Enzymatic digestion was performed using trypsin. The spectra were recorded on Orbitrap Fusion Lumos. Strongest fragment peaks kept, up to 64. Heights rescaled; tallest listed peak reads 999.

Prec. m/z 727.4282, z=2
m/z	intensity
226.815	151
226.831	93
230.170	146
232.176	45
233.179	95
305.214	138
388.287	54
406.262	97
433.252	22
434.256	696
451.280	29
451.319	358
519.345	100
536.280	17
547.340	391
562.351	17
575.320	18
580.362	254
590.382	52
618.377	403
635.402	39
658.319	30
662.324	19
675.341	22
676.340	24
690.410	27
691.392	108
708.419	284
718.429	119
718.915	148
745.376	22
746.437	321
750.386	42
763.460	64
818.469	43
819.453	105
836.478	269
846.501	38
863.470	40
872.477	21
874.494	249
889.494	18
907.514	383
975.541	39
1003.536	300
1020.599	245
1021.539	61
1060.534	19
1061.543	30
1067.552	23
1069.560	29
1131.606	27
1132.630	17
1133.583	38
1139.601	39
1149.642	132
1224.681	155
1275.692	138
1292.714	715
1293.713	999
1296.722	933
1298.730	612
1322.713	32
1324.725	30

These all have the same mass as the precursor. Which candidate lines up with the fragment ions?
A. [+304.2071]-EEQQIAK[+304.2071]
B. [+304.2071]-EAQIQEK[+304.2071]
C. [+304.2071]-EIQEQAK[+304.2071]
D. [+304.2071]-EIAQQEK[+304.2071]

Option D: [+304.2071]-EIAQQEK[+304.2071].

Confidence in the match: 0.99
Matched peaks: 305.214 = whole tag | 406.262 = a1 | 434.256 = b1 | 451.319 = y1 | 519.345 = a2 | 547.340 = b2 | 562.351 = y2-H2O | 580.362 = y2 | 590.382 = a3 | 618.377 = b3 | 690.410 = y3-H2O | 691.392 = y3-NH3 | 708.419 = y3 | 718.429 = precursor-H2O++ | 718.915 = precursor-NH3++ | 746.437 = b4 | 818.469 = y4-H2O | 819.453 = y4-NH3 | 836.478 = y4 | 846.501 = a5 | 874.494 = b5 | 907.514 = y5 | 975.541 = a6 | 1003.536 = b6 | 1020.599 = y6